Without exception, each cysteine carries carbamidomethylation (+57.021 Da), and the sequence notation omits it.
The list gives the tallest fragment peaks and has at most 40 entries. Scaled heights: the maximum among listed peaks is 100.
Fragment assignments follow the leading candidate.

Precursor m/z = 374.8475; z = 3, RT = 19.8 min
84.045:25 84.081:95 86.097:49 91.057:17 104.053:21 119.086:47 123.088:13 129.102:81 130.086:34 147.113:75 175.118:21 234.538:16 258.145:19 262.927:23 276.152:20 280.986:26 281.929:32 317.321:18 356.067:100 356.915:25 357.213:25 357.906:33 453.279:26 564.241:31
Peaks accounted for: y1 +K = 147.113 | y4 +CEQ = 564.241 | y1-H2O = 129.102 | y1-NH3 = 130.086 | y2-NH3 = 258.145 | imm. E-H2O = 84.045 | imm. K-NH3 = 84.081 | imm. L/I = 86.097 | imm. M = 104.053
Peptide call: KGIEMCEQK 90%
Molecular formula: C45H79N13O16S2
Theoretical neutral mass: 1121.5209 Da
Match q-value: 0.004
Taxon: Bacillus atrophaeus
Observed mass: 1121.521 Da

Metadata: The sample was prepared from Bacillus atrophaeus ATCC 9372. Cleaved with trypsin. Acquired on Q Exactive HF.